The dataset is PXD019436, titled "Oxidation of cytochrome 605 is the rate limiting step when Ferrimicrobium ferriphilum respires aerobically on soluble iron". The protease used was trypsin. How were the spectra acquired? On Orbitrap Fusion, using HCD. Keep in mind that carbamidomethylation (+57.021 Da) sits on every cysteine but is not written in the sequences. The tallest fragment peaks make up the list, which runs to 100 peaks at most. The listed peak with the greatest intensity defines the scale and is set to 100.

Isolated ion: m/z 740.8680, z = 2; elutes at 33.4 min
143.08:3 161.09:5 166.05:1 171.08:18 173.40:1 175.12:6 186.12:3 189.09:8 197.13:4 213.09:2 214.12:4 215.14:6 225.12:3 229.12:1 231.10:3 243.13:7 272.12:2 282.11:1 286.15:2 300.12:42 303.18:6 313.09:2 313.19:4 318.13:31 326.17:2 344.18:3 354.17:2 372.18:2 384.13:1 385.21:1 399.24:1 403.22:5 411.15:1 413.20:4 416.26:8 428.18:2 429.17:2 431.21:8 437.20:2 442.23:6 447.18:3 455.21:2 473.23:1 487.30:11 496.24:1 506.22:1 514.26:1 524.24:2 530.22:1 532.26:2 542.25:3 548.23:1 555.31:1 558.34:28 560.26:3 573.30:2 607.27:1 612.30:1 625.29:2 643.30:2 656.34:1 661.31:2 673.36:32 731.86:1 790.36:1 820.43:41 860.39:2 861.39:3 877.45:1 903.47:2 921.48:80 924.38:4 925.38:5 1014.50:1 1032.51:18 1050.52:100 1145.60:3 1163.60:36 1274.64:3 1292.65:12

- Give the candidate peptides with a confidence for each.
  STEIETFDAALQR
Confidence: 99%
Other candidates: -

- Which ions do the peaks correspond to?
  {"y1+ +R": 175.12, "y2+ +Q": 303.18, "y3+ +L": 416.26, "y4+ +A": 487.30, "y5+ +A": 558.34, "y6+ +D": 673.36, "y7+ +F": 820.43, "y8+ +T": 921.48, "y9+ +E": 1050.52, "y10+ +I": 1163.60, "y11+ +E": 1292.65, "b2+ +ST": 189.09, "b3+ +E": 318.13, "b4+ +I": 431.21, "b5+ +E": 560.26, "b6+ +T": 661.31, "y2-NH3+": 286.15, "y3-NH3+": 399.24, "y6-NH3+": 656.34, "y8-H2O+": 903.47, "y9-H2O+": 1032.51, "y10-H2O+": 1145.60, "y10-H2O++": 573.30, "y11-H2O+": 1274.64, "b2-H2O+": 171.08, "b3-H2O+": 300.12, "b4-H2O+": 413.20, "b5-H2O+": 542.25, "b6-H2O+": 643.30, "b7-H2O+": 790.36, "a2+": 161.09, "a4+": 403.22, "a5+": 532.26, "p-H2O++": 731.86, "AA internal": 143.08, "TE-H2O internal": 213.09, "EI-CO internal": 215.14, "EI-H2O internal": 225.12, "TE internal": 231.10, "EI internal": 243.13, "ALQ internal": 313.19, "TEI-H2O internal": 326.17, "TEI internal": 344.18, "EIE-H2O internal": 354.17, "EIE internal": 372.18, "TEIE internal": 473.23}

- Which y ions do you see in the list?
  y1, y2, y3, y4, y5, y6, y7, y8, y9, y10 and y11.